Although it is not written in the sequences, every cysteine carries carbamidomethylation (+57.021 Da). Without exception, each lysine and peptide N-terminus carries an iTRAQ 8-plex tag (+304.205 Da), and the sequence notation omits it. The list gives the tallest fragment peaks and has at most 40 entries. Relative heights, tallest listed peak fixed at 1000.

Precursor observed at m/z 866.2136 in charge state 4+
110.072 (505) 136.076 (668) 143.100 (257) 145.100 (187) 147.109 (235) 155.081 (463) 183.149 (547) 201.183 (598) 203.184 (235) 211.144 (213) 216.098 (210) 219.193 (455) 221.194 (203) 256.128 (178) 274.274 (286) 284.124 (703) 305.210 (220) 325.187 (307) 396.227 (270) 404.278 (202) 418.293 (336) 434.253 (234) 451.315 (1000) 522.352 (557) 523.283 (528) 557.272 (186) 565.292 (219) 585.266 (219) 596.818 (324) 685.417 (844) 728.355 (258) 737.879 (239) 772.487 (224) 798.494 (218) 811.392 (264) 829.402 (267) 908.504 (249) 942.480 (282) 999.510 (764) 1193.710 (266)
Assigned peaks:
451.315: y1 +K
522.352: y2 +A
685.417: y3 +Y
798.494: y4 +I
1193.710: y8
434.253: b1 +E
565.292: b2 +M
728.355: b3 +Y
829.402: b4 +T
942.480: b5 +L
999.510: b6 +G
811.392: b4-H2O
155.081: internal PG
183.149: internal PI-CO
211.144: internal PI
216.098: internal TN
284.124: internal PGE
325.187: internal PLN
585.266: internal PGEPGF
136.076: Y immonium
305.210: whole tag
Best candidate: EMYTLGITNFPIPGEPGFPLNAIYAK 0.90
PTMs: only the fixed ones; Mass error: -9.0 ppm; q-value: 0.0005; Protein: Actin-related protein 2/3 complex subunit 3 (ARPC3, O15145); Measured neutral mass: 3460.825 Da

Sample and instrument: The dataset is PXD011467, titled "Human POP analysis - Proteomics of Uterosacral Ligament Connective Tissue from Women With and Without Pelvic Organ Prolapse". The origin of the sample is Homo sapiens. Tissue ground in liquid nitrogen, extracted in SDS/DTT/Tris buffer at 95 °C with sonication, tryptic digestion, iTRAQ labelling, LC-MS/MS on a Q Exactive. Protein digestion was performed with trypsin. Analysis was carried out on Q Exactive.